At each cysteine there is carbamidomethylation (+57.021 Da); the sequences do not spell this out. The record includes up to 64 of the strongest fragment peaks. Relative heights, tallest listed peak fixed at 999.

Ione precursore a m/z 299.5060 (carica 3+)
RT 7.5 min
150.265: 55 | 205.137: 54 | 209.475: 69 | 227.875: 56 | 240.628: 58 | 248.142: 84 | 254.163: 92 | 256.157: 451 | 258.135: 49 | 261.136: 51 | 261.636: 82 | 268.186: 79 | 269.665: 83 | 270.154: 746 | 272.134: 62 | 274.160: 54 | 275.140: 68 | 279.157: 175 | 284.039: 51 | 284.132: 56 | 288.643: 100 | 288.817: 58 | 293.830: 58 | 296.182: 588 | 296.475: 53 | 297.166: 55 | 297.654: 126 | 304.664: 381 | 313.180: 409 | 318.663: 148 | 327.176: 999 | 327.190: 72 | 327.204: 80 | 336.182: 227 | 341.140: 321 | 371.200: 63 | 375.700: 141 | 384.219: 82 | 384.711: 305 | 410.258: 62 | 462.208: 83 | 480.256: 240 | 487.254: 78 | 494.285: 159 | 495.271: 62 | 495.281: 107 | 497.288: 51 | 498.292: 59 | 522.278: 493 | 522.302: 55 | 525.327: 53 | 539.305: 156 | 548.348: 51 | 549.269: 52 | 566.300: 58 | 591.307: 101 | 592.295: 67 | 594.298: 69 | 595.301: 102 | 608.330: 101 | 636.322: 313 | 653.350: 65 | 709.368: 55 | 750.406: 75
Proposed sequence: RRPENPK
Conf.: moderate
Measured neutral mass: 895.496 Da
Interpreted peaks:
270.154  b4 2+
293.830  p-NH3 3+
296.182  b2-NH3
318.663  b5-NH3 2+
327.176  b5 2+
375.700  b6 2+
410.258  b3
487.254  y4
522.278  b4-NH3
539.305  b4
566.300  y5-H2O
636.322  b5-NH3
653.350  b5
750.406  b6

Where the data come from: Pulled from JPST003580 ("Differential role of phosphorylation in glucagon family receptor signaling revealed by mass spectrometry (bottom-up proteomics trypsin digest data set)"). Biological source: Homo sapiens. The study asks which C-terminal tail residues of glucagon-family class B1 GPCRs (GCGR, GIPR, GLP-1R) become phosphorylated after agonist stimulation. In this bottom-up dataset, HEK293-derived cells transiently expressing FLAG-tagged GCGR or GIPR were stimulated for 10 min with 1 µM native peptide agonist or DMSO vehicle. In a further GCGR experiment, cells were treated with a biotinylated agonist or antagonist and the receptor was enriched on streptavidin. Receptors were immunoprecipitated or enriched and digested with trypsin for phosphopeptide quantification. Sample conditions: strain: FreeStyle 293-F; material: cells; treatment: biotinylated GCGR agonist; dose: 1 µM; time: 10 min. Digestion protease: trypsin.